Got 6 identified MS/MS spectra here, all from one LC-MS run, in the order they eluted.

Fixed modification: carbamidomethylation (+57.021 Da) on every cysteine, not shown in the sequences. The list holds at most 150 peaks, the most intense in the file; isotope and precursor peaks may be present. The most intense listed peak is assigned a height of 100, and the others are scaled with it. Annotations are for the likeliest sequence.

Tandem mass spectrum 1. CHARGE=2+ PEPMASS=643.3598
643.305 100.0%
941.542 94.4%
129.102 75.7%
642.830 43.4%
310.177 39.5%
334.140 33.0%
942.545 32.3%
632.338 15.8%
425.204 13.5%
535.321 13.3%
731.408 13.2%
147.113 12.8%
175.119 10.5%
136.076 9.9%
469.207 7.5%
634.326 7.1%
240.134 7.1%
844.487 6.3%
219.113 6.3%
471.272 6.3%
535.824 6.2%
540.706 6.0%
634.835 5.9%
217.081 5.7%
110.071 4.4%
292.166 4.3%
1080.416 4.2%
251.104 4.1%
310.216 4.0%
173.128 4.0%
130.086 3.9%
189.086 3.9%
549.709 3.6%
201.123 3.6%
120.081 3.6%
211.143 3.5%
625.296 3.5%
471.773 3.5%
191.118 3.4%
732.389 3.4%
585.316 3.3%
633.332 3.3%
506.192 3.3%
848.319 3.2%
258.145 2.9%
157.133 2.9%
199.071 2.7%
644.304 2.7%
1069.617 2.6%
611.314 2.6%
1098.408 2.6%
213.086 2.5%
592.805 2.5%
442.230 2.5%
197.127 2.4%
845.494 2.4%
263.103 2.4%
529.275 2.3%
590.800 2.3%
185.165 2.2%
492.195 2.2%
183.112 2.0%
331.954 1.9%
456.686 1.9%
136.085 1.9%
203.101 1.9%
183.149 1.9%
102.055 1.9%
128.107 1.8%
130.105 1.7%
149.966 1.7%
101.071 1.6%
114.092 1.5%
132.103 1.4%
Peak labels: 102.06 Imm-E, 175.12 y1, 189.09 a2, 199.07 b2-H2O, 217.08 b2, 240.13 int. VGT-H2O, 258.15 int. VGT, 425.20 b4-NH3, 442.23 b4, 471.27 y9²⁺, 471.77 y9²⁺ M+1, 535.32 y10²⁺, 535.82 y10²⁺ M+1, 632.34 y6, 634.84 parent-NH3²⁺, 731.41 y7, 844.49 y8, 845.49 y8 M+1, 941.54 y9, 942.55 y9 M+1, 1069.62 y10
Peptide candidates:
1. SEKPLVGTGIER - 99%
Modified residues: none | Protein's organism: Vibrio cholerae | Stretches of unproven order: S1-E2, G7-E11

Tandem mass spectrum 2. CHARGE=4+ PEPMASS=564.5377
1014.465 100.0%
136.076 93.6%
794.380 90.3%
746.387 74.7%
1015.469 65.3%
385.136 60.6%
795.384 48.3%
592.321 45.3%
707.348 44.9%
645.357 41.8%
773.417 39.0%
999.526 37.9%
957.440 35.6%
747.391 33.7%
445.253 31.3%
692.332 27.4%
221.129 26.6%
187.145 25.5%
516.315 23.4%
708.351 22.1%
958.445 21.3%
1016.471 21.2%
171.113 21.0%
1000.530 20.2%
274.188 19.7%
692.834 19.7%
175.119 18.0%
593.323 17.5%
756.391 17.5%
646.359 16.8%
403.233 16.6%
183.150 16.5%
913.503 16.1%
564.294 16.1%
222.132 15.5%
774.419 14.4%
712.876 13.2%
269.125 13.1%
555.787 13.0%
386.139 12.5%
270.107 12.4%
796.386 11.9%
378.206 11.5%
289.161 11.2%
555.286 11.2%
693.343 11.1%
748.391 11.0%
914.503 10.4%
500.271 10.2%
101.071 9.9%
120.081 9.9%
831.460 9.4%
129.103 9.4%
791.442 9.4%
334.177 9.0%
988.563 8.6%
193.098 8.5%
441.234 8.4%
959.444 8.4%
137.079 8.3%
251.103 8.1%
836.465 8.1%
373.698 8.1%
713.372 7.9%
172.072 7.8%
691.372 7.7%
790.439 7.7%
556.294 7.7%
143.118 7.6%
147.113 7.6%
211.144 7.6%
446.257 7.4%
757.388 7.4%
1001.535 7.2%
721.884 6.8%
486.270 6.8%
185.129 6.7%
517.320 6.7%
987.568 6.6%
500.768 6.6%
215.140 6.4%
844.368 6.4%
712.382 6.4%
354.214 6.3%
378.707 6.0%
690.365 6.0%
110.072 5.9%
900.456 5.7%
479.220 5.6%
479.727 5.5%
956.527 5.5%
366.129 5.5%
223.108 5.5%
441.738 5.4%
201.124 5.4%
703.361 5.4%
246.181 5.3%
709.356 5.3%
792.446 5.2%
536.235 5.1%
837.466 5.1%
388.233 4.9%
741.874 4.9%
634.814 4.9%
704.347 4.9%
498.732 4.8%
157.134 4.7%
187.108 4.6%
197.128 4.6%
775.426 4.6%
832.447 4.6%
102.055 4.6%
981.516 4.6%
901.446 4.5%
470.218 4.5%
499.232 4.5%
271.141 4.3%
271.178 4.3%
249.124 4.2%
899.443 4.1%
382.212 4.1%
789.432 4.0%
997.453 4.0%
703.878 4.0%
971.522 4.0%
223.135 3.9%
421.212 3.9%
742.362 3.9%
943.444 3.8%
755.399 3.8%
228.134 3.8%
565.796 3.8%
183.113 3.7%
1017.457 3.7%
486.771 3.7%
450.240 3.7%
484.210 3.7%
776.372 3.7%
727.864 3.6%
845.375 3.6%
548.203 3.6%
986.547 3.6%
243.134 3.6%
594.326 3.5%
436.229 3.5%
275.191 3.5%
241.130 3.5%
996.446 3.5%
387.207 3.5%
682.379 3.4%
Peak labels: 101.07 Imm-Q, 102.06 Imm-E, 110.07 Imm-H, 136.08 Imm-Y, 137.08 Imm-Y M+1, 175.12 y1, 270.11 int. PGD, 274.19 y2, 275.19 y2 M+1, 378.21 y6-H2O²⁺, 378.71 y6-H2O²⁺ M+1, 385.14 int. PGDD, 386.14 int. PGDD M+1, 403.23 y3, 500.27 b9²⁺, 500.77 b9²⁺ M+1, 516.32 y4, 517.32 y4 M+1, 634.81 b12²⁺, 645.36 y5, 646.36 y5 M+1, 692.33 b13²⁺, 692.83 b13²⁺ M+1, 741.87 b14²⁺, 755.40 y6-H2O, 756.39 y6-NH3, 757.39 y6-NH3 M+1, 773.42 y6, 774.42 y6 M+1, 775.43 y6 M+2, 836.47 b8, 837.47 b8 M+1, 981.52 b9-H2O, 999.53 b9, 1000.53 b9 M+1, 1001.54 b9 M+2
Peptide candidates:
1. IKHEIGSAYPGDDVQEIEVR - 99%
Modified residues: none | Protein's organism: Vibrio cholerae | Stretches of unproven order: I1-A8, P10-D12
Probably mixed in: GNPIPLTMER/2 at m/z 564.30, with 172.07 b2, 269.13 b3, 382.21 b4, 746.39 y6, 956.53 y8

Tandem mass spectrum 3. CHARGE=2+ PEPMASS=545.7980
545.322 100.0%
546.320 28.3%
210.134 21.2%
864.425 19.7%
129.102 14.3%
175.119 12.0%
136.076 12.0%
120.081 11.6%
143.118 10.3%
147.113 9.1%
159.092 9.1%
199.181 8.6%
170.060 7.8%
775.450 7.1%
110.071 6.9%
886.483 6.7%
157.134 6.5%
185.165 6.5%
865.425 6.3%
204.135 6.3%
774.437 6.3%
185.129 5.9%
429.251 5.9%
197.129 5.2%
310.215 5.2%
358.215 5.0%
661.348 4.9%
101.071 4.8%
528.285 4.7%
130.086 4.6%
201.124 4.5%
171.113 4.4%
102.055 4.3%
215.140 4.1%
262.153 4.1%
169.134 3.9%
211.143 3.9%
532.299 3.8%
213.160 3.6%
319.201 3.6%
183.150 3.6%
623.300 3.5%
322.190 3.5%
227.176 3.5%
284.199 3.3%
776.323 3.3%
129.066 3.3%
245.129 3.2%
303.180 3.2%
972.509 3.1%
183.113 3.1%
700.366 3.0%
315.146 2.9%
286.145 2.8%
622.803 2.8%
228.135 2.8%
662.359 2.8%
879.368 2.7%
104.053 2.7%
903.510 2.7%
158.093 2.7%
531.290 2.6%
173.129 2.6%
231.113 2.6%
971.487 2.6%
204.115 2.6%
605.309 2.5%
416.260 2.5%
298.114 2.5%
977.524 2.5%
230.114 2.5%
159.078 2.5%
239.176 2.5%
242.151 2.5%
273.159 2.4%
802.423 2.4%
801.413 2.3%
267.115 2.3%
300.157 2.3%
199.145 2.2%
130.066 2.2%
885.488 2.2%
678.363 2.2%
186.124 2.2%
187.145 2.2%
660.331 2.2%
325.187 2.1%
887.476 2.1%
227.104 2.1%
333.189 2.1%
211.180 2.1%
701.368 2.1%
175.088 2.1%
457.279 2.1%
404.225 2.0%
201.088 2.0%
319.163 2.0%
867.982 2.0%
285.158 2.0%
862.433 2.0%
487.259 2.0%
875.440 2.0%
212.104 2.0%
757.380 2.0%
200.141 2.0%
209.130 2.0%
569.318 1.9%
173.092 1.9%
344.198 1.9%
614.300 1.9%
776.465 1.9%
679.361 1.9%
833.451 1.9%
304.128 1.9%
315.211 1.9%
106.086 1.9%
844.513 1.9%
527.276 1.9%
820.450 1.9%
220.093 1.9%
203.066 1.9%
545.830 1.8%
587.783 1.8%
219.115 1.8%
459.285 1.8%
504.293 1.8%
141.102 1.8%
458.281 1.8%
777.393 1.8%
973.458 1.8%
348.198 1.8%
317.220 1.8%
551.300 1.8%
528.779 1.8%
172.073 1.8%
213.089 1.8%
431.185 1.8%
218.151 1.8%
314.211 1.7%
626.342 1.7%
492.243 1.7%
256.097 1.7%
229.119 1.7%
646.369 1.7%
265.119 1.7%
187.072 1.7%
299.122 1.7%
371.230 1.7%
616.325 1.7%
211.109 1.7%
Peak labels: 101.07 Imm-Q, 102.06 Imm-E, 120.08 Imm-F, 158.09 y1-NH3, 175.12 y1, 199.18 a2, 227.18 b2, 284.20 b3, 322.19 y2, 532.30 y4-H2O, 678.36 y5, 679.36 y5 M+1, 864.43 y7, 865.43 y7 M+1
Peptide candidates:
1. LLGEQVEFR - 99%
Modified residues: none | Protein's organism: Vibrio cholerae | Stretches of unproven order: Q5-E7

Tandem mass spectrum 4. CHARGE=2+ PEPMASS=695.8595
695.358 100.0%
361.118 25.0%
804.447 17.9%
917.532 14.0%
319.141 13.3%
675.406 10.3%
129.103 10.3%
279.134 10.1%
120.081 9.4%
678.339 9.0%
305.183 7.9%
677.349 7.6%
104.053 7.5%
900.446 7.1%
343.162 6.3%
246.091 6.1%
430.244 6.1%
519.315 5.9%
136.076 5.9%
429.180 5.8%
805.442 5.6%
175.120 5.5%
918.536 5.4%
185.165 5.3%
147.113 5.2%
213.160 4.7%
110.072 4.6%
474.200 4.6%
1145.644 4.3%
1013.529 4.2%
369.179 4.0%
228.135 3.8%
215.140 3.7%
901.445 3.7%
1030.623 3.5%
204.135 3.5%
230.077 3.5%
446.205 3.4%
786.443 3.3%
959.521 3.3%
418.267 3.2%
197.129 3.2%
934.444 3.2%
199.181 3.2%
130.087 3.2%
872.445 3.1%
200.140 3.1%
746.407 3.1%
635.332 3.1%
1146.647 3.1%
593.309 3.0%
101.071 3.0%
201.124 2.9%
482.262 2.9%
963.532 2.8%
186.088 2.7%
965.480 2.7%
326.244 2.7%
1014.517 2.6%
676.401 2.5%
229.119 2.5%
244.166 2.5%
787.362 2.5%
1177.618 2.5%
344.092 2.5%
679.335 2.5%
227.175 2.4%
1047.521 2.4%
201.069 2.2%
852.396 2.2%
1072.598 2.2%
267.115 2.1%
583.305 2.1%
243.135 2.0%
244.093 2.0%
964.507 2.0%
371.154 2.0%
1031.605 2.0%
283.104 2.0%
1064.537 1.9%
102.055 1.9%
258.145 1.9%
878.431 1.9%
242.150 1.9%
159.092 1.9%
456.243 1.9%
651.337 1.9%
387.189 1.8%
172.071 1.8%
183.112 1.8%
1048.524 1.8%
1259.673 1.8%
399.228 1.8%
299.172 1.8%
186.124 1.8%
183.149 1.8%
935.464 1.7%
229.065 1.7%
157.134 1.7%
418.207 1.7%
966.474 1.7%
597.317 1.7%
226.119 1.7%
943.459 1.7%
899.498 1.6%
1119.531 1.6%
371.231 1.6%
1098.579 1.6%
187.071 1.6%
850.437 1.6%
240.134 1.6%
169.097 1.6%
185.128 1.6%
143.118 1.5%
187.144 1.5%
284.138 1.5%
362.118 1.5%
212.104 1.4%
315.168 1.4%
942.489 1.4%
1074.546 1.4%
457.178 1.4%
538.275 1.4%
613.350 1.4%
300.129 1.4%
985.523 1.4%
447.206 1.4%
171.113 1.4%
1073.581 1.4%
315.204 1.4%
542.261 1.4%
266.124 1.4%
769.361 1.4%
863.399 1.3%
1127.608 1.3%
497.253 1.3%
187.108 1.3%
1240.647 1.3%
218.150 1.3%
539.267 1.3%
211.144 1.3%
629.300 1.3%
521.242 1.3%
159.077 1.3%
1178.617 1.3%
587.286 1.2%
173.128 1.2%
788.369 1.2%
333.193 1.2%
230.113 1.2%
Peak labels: 102.06 Imm-E, 104.05 Imm-M, 129.10 y1-H2O, 130.09 y1-NH3, 147.11 y1, 186.12 y2-H2O, 187.11 y2-NH3, 204.14 y2, 229.07 b2-NH3, 240.13 int. GVT-H2O, 246.09 b2, 258.15 int. GVT, 305.18 y3, 343.16 int. NDL, 344.09 b3-NH3, 361.12 b3, 362.12 b3 M+1, 371.23 int. GVTI, 387.19 int. EGVT, 399.23 int. IEGV, 418.27 y4, 446.21 a4, 447.21 a4 M+1, 456.24 int. NDLI, 457.18 b4-NH3, 474.20 b4, 519.32 y5, 587.29 b5, 675.41 y7, 786.44 y8-H2O, 804.45 y8, 917.53 y9, 918.54 y9 M+1, 1030.62 y10, 1145.64 y11, 1146.65 y11 M+1
Peptide candidates:
1. MNDLIEGVTITGK - 90%
Modified residues: none | Stretches of unproven order: M1-N2, G7-V8
Probably mixed in: DRIEDASLILNVGDKVEAK/3 at m/z 695.71, with 218.15 y2, 746.41 y7, 787.36 b7, 900.45 b8, 959.52 y9, 1013.53 b9, 1072.60 y10

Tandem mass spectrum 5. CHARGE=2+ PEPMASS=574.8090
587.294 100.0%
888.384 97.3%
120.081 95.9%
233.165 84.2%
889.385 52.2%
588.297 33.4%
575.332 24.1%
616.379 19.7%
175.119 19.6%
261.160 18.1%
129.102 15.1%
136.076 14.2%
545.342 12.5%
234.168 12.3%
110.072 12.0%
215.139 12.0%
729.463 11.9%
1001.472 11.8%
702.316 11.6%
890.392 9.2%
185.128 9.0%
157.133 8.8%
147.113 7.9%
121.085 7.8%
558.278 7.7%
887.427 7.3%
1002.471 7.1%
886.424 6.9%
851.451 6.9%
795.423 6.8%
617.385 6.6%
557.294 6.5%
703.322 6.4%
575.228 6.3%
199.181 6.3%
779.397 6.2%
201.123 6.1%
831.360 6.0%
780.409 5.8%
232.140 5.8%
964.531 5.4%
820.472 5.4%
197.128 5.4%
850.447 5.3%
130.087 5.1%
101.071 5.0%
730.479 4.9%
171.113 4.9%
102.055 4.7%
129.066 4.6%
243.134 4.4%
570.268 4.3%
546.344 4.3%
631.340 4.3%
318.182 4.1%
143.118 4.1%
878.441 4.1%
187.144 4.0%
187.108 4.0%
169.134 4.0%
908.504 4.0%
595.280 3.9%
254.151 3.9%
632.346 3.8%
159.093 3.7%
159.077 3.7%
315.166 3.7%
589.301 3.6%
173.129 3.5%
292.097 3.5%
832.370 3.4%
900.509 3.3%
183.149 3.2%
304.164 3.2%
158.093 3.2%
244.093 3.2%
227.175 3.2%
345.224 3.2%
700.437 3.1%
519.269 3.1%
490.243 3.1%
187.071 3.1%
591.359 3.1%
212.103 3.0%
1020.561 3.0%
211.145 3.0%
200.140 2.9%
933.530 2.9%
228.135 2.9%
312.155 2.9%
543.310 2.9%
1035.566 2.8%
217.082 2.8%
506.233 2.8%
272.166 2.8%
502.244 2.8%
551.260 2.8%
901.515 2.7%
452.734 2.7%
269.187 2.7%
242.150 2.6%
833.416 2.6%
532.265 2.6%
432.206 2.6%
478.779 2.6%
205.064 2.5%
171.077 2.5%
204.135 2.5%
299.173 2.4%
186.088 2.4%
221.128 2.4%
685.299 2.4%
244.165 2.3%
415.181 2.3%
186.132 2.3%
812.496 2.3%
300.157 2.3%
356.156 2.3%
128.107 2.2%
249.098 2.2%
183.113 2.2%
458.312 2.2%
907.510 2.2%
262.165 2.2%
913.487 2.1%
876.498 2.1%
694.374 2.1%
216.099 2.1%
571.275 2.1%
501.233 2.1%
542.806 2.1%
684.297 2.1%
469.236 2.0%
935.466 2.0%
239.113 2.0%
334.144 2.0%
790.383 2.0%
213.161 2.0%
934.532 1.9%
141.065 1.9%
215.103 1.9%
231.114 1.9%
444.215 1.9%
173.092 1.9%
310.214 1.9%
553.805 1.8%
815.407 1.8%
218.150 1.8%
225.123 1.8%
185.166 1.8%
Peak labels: 101.07 a2, 129.07 b2, 158.09 y1-NH3, 175.12 y1, 216.10 b3, 232.14 y2, 345.22 y3, 356.16 b5-CH4SO, 458.31 y4, 542.81 parent-CH4SO²⁺, 545.34 y5, 546.34 y5 M+1, 616.38 y6, 617.39 y6 M+1, 729.46 y7, 812.50 y8-CH4SO, 876.50 y8, 1020.56 y10
Peptide candidates:
1. GASGM[Oxidation]LASLLGR - 90%
Modified residues: oxidation on M5 | Protein's organism: Vibrio cholerae | Stretches of unproven order: G1-A2
Probably mixed in: FLGEDPWER/2 at m/z 574.77, with 261.16 b2, 304.16 y2, 318.18 b3, 490.24 y3, 587.29 y4, 831.36 y6, 888.38 y7, 1001.47 y8

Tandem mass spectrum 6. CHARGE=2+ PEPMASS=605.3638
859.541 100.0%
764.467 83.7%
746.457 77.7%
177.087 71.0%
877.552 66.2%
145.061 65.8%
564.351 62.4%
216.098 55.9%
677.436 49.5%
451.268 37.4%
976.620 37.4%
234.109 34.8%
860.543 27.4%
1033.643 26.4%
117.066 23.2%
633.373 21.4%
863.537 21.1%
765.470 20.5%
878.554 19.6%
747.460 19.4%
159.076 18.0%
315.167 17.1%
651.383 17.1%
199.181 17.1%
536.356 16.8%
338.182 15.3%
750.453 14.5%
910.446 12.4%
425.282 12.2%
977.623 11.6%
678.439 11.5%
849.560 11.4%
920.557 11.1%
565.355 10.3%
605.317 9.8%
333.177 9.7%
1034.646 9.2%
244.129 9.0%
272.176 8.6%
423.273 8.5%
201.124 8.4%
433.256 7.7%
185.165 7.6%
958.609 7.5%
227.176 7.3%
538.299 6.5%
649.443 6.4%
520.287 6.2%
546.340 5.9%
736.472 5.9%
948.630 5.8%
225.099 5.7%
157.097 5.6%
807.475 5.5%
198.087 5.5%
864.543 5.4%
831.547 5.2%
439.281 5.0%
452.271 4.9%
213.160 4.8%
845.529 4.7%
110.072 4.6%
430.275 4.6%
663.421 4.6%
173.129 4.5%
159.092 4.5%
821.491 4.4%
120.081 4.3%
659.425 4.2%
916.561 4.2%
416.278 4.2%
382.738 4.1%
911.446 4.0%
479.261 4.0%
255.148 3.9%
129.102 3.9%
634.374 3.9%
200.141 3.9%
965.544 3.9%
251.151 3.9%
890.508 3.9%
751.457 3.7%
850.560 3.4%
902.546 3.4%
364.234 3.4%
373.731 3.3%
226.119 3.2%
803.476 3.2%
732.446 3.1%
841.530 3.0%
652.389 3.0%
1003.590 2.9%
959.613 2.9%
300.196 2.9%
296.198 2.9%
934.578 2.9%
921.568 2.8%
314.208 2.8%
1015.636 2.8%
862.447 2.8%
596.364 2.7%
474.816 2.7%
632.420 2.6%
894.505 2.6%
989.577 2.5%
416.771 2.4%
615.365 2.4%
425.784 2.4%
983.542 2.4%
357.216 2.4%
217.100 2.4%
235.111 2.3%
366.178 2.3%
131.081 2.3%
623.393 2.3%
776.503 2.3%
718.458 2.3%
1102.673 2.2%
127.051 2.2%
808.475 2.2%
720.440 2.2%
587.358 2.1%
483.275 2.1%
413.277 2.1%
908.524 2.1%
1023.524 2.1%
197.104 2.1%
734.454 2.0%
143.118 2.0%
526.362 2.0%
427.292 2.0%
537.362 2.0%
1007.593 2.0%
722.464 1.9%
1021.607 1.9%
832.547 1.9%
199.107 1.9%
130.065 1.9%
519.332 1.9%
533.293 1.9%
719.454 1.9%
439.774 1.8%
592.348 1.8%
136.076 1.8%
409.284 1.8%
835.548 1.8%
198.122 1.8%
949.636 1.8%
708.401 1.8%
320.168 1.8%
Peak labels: 110.07 Imm-H, 117.07 int. GS-CO, 127.05 int. GS-H2O, 129.10 int. VG-CO, 145.06 int. GS, 157.10 int. VG, 159.08 y2-H2O, 173.13 int. IS-CO, 177.09 y2, 185.17 int. LV-CO, 197.10 int. SH-CO, 199.18 a2, 201.12 int. IS, 213.16 int. LV, 216.10 y3-H2O, 217.10 y3-H2O M+1, 225.10 int. SH, 226.12 int. VGS-H2O, 227.18 b2, 234.11 y3, 235.11 y3 M+1, 244.13 int. VGS, 251.15 int. HL, 296.20 b3-H2O, 314.21 b3, 315.17 y4-H2O, 333.18 y4, 338.18 int. ISH, 357.22 int. SLVG, 364.23 int. HLL, 373.73 b7-H2O²⁺, 382.74 b7²⁺, 413.28 int. LSLV, 423.27 a4, 427.29 int. LLSL, 430.28 b8-H2O²⁺, 433.26 b4-H2O, 439.28 b8²⁺, 451.27 b4, 452.27 b4 M+1, 483.28 y10-H2O²⁺, 533.29 y6, 536.36 a5, 537.36 a5 M+1, 546.34 b5-H2O, 564.35 b5, 565.36 b5 M+1, 596.36 parent-H2O²⁺, 649.44 a6, 659.43 b6-H2O, 677.44 b6, 678.44 b6 M+1, 736.47 a7, 746.46 b7-H2O, 747.46 b7-H2O M+1, 764.47 b7, 765.47 b7 M+1, 849.56 a8, 850.56 a8 M+1, 859.54 b8-H2O, 860.54 b8-H2O M+1, 877.55 b8, 878.55 b8 M+1, 948.63 a9, 949.64 a9 M+1, 958.61 b9-H2O, 959.61 b9-H2O M+1, 965.54 y10-H2O, 976.62 b9, 977.62 b9 M+1, 1015.64 b10-H2O, 1033.64 b10, 1034.65 b10 M+1, 1102.67 b11-H2O
Peptide candidates:
1. IISHLLSLVGSA - 99%
Modified residues: none | Protein's organism: Vibrio cholerae | Stretches of unproven order: S11-A12

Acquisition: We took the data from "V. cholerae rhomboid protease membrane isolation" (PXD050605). The sample under study is from Vibrio cholerae O1 biovar El Tor str. N16961. Membrane fractions of Vibrio cholerae wild type, a glpG deletion mutant and an rssP insertion mutant were compared by label-free proteomics. The aim was to find proteins that need the rhomboid proteases GlpG or RssP for membrane localization. The sample: strain: N16961; material: membrane fraction; fraction: gel band 10. Proteolysis was carried out with trypsin. The peptides were measured on Orbitrap Fusion Lumos.